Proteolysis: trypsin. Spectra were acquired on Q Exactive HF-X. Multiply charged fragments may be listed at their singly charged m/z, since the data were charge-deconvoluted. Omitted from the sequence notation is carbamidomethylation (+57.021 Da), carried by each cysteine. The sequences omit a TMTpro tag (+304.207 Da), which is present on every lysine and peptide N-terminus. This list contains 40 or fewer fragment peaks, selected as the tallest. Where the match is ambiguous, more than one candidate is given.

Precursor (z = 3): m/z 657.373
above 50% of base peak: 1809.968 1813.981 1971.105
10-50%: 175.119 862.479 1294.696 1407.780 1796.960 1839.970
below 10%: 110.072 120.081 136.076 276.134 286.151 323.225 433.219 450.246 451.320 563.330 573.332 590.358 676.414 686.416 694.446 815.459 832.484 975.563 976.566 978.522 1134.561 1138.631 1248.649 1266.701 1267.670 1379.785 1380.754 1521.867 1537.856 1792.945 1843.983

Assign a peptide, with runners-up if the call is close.
ERLEYLGEIIFQR
Confidence: 0.99

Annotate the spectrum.
ion	m/z
y1	175.119
y3	450.246
y4	563.330
y5	676.414
y7	862.479
y8	975.563
y9	1138.631
y10	1267.670
y11	1380.754
b2	590.358
b4	832.484
b8	1294.696
b9	1407.780
y2-17	286.151
y3-17	433.219
b2-17	573.332
b3-17	686.416
b4-17	815.459
b5-17	978.522
a8	1266.701
a9	1379.785
imm F	120.081
imm Y	136.076